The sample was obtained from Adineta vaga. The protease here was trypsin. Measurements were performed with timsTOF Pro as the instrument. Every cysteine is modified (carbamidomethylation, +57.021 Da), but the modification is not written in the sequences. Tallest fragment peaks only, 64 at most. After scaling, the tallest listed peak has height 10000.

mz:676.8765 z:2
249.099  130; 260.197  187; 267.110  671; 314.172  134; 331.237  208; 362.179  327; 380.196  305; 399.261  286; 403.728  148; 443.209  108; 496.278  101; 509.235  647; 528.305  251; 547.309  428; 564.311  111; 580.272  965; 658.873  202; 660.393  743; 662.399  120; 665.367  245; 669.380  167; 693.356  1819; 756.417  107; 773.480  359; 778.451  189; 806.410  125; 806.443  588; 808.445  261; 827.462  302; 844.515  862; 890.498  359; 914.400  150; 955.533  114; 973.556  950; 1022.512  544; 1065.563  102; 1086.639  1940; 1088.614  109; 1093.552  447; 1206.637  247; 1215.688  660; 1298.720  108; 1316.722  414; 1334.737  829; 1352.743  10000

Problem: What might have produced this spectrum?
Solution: HELEAIITDALK (prob. 0.99)

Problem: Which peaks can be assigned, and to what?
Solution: 1352.743 -> precursor, 1086.639 -> y10, 693.356 -> b6, 580.272 -> b5, 973.556 -> y9, 844.515 -> y8, 660.393 -> y6, 267.110 -> b2, 1215.688 -> y11, 509.235 -> b4, 806.443 -> b7, 1022.512 -> b9, 1093.552 -> b10, 547.309 -> y5, 773.480 -> y7, 362.179 -> b3-H2O, 380.196 -> b3, 399.261 -> internal AIIT, 1206.637 -> b11, 665.367 -> a6, 331.237 -> y3, 778.451 -> a7, 260.197 -> y2, 403.728 -> b7^2, 314.172 -> internal LEA, 249.099 -> b2-H2O, 1065.563 -> a10

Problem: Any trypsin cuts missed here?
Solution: None.